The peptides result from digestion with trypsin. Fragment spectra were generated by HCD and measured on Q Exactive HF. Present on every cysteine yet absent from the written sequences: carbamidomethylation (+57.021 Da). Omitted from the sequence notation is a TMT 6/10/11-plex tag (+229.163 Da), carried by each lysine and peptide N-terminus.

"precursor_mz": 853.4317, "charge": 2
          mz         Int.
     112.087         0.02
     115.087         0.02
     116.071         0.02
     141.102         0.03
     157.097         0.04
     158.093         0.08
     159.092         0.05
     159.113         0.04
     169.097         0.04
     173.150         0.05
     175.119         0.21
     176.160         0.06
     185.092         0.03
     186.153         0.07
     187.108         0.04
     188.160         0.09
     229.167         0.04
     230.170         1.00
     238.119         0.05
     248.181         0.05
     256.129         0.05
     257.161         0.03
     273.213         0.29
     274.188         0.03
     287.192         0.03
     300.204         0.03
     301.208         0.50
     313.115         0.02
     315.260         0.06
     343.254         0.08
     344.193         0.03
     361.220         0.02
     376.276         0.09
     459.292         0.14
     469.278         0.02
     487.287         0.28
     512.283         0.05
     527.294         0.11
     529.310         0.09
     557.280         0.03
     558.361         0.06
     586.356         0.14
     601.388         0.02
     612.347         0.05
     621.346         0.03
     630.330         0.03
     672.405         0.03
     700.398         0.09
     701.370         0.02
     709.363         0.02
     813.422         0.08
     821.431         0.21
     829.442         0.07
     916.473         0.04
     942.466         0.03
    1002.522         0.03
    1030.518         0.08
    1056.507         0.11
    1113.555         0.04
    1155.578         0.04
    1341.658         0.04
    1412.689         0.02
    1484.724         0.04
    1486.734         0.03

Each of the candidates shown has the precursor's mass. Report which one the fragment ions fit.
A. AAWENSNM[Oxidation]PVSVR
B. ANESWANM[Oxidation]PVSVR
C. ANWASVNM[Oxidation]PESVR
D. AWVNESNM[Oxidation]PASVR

AWVNESNM[Oxidation]PASVR, candidate D. Count of matched b and y ions: 4 for A, 4 for B, 4 for C and 11 for D.

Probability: 0.99
Explained peaks: [(230.170, "tag ion"), (301.208, "b1"), (273.213, "a1"), (487.287, "b2"), (821.431, "precursor-CH4SO^2"), (175.119, "y1"), (586.356, "b3"), (459.292, "a2"), (1056.507, "y10-CH4SO"), (700.398, "b4"), (529.310, "y5"), (813.422, "y8-CH4SO"), (1030.518, "b7"), (158.093, "y1-NH3"), (829.442, "b5"), (558.361, "a3"), (238.119, "int PAS-H2O"), (256.129, "int PAS"), (612.347, "y6-CH4SO"), (512.283, "y5-NH3"), (159.092, "imm(W)"), (187.108, "int SV"), (1113.555, "b8-CH4SO"), (159.113, "int SV-CO"), (1341.658, "y12-CH4SO"), (916.473, "b6"), (169.097, "int PA"), (1155.578, "y11-CH4SO"), (344.193, "y3-NH3"), (672.405, "a4"), (141.102, "int PA-CO"), (274.188, "y2"), (1002.522, "a7"), (257.161, "y2-NH3"), (942.466, "y9-CH4SO"), (361.220, "y3"), (112.087, "imm(R-NH3)"), (469.278, "b2-H2O")]